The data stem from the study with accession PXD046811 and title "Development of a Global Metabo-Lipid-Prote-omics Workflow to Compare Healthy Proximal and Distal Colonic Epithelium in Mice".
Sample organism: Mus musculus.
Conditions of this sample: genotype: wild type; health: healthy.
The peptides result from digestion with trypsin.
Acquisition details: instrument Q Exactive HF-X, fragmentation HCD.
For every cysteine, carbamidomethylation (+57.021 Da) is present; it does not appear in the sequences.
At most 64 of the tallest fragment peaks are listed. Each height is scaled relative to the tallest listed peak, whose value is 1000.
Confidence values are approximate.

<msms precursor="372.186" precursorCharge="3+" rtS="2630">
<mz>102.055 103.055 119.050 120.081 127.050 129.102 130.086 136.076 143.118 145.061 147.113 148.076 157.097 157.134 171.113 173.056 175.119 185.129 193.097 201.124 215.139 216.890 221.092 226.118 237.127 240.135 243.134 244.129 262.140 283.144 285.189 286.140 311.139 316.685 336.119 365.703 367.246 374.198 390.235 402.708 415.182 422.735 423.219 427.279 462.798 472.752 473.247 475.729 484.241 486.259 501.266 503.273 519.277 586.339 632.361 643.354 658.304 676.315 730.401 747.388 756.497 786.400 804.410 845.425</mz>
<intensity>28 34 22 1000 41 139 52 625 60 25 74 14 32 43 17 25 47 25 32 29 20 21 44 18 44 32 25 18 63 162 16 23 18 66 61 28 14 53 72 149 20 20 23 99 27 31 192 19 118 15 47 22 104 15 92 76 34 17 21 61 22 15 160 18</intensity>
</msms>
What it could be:
1. FYGDLEKDK | 99%
Calculated mass: 1113.5342 Da
Explained intensity: 75%
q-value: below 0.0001
Protein match: Calreticulin (Calr, P14211)
Taxon: Mus musculus
Observed mass: 1113.536 Da
Peak annotations:
E immonium: 102.06
F immonium: 120.08
y1-18: 129.10
y1-17: 130.09
Y immonium: 136.08
int(GD-28): 145.06
y1: 147.11
int(GD): 173.06
int(YG-28): 193.10
int(LE-28): 215.14
int(YG): 221.09
int(LE): 243.13
y2-18: 244.13
y2: 262.14
a2: 283.14
int(GDL): 286.14
b2: 311.14
y5(2+): 316.69
int(YGD): 336.12
y6(2+): 374.20
y3: 390.24
y7(2+): 402.71
int(GDLE): 415.18
y8-17(2+): 475.73
y8(2+): 484.24
int(DLEK): 486.26
y4-18: 501.27
y4: 519.28
y5: 632.36
y6: 747.39
y7-18: 786.40
y7: 804.41